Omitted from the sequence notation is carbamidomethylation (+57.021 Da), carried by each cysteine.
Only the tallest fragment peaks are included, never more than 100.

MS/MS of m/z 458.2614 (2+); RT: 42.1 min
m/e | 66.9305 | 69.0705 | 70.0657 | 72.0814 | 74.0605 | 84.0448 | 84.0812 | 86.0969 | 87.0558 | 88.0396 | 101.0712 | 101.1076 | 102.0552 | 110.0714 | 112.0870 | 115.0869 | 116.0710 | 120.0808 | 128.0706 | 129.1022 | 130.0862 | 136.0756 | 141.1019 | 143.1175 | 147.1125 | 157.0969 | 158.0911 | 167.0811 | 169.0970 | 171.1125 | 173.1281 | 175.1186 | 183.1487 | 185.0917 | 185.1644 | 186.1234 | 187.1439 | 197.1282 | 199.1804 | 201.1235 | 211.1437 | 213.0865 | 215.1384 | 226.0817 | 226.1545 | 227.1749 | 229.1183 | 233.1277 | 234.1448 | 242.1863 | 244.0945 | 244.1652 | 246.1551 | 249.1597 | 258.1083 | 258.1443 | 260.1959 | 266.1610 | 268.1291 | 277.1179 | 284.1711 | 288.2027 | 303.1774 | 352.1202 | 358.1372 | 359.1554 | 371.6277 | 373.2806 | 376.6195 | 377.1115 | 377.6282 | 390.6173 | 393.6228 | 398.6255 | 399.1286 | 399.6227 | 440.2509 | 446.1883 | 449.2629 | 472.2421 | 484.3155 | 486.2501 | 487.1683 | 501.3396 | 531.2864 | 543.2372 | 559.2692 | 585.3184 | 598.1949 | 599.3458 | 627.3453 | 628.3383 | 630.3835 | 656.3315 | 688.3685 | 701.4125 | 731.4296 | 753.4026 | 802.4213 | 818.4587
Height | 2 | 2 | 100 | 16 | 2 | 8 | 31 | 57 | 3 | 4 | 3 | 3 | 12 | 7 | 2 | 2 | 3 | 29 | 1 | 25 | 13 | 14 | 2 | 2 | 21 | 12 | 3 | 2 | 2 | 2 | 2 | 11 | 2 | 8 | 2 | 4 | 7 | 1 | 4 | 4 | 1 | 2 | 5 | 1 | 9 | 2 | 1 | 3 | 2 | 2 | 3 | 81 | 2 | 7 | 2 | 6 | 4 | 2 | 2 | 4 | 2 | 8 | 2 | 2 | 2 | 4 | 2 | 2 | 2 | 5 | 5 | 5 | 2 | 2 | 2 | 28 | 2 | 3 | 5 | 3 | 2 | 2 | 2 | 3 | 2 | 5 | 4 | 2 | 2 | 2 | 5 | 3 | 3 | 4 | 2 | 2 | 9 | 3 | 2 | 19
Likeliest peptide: PSTEQLLK
Assignment confidence: 0.90
Alternatives: none in contention
Calculated monoisotopic mass: 914.5073 Da
Intensity explained: 50%
Cleavages seen: 7 of 7
Order taken from the database: none
What each peak is:
- 70.0657: imm(P)
- 74.0605: imm(T)
- 84.0448: imm(E-H2O)
- 84.0812: imm(K-NH3)
- 86.0969: imm(L/I)
- 101.0712: imm(Q)
- 101.1076: imm(K)
- 102.0552: imm(E)
- 129.1022: y_1-H2O
- 130.0862: y_1-NH3
- 147.1125: y_1
- 157.0969: a_2
- 167.0811: b_2-H2O
- 185.0917: b_2
- 242.1863: y_2-H2O
- 258.1443: a_3
- 260.1959: y_2
- 268.1291: b_3-H2O
- 359.1554: internal-TEQ
- 373.2806: y_3
- 446.1883: internal-STEQ
- 472.2421: internal-TEQL
- 484.3155: y_4-NH3
- 501.3396: y_4
- 543.2372: b_5
- 630.3835: y_5
- 656.3315: b_6
- 731.4296: y_6
- 818.4587: y_7

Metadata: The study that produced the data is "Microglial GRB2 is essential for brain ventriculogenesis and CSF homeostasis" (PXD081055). The sample was prepared from Mus musculus. Sample conditions: material: whole brain; genotype: microglia-specific Grb2 knockout (Cx3cr1-Cre Grb2 fl/fl); health: hydrocephalus. Digestion protease: trypsin. The peptide ions were fragmented by HCD; the mass spectrometer was Q Exactive Plus.